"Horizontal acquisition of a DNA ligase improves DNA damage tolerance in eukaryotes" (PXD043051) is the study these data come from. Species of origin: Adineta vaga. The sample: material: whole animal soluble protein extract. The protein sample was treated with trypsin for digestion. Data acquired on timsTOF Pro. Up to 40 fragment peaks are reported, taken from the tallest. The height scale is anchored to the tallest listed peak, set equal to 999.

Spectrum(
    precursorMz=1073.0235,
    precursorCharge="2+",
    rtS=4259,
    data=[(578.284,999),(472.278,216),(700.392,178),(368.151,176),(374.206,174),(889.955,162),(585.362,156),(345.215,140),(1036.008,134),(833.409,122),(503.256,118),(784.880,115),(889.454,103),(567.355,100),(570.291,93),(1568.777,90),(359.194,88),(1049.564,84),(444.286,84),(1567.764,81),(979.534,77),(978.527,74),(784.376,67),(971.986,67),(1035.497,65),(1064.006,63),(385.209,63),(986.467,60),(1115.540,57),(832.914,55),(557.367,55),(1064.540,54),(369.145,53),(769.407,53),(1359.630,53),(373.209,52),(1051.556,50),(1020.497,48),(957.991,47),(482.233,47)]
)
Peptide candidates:
1) TTGIVLDSGDGVTHDVPIYEG - 99%
PTMs: none | Mass error: +2.4 ppm | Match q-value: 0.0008 | Observed mass: 2144.032 Da | Residues whose order the peaks leave open: G3-I4, S8-V16, Y19-E20
Matched peaks:
| m/z | ion |
|---|---|
| 345.215 | a4 |
| 368.151 | y3 |
| 373.209 | b4 |
| 374.206 | internal PIY |
| 444.286 | a5 |
| 472.278 | b5 |
| 557.367 | a6 |
| 567.355 | b6-H2O |
| 578.284 | y5 |
| 585.362 | b6 |
| 700.392 | b7 |
| 769.407 | b8-H2O |
| 784.376 | b16++ |
| 784.880 | b16++ isotope |
| 832.914 | b17++ |
| 889.454 | b18++ |
| 889.955 | b18++ isotope |
| 971.986 | y19++ |
| 1035.497 | b20++ |
| 1064.006 | parent-H2O++ |
| 1567.764 | b16 |
| 1568.777 | b16 isotope |